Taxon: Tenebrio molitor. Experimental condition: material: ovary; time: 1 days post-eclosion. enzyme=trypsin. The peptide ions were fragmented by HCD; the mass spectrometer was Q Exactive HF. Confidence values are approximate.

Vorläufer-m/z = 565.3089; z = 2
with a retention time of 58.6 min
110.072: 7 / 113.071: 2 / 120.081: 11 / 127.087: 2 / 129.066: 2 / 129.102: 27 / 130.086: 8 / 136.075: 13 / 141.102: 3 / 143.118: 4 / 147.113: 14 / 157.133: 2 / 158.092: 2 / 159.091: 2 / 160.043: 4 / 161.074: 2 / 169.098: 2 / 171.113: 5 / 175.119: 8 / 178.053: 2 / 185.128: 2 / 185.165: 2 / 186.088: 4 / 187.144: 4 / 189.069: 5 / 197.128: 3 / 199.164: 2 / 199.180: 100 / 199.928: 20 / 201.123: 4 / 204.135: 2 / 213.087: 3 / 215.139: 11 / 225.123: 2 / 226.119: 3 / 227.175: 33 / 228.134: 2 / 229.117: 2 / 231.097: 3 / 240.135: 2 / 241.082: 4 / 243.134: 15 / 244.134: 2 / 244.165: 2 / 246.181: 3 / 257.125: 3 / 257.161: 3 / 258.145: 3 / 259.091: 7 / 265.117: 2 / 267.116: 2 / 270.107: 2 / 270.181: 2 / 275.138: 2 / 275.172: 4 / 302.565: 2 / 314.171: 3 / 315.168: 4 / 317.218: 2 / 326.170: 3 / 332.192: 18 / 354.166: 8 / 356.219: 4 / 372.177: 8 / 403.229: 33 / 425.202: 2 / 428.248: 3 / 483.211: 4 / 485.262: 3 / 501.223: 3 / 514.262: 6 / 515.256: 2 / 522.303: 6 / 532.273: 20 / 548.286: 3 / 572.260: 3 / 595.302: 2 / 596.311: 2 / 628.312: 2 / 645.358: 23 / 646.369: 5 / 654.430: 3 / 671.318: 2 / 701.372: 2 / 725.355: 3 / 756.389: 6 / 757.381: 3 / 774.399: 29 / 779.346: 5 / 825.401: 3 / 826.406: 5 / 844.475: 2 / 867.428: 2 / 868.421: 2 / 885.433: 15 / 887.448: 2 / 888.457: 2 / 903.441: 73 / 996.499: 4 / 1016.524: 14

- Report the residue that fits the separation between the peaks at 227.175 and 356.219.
  The gap equals 129.044 and corresponds to glutamate (E), which has a residue mass of 129.043.

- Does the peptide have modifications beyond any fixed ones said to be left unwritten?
  None.

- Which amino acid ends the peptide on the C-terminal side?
  Lysine (K)

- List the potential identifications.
  LLEELEAGQK
Assignment confidence: very high, 99%

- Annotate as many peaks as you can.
  147.113 y1+, 275.172 y2+, 332.192 y3+, 403.229 y4+, 532.273 y5+, 645.358 y6+, 774.399 y7+, 903.441 y8+, 1016.524 y9+, 227.175 b2+, 356.219 b3+, 485.262 b4+, 129.102 y1-H2O+, 130.086 y1-NH3+, 257.161 y2-H2O+, 258.145 y2-NH3+, 315.168 y3-NH3+, 514.262 y5-H2O+, 756.389 y7-H2O+, 885.433 y8-H2O+, 199.180 a2+, 129.066 int(AG), 158.092 int(GQ-CO), 186.088 int(GQ), 215.139 int(LE-CO), 225.123 int(LE-H2O), 231.097 int(EE-CO), 241.082 int(EE-H2O), 243.134 int(LE), 257.125 int(AGQ), 259.091 int(EE), 314.171 int(LEA), 354.166 int(LEE-H2O), 372.177 int(LEE)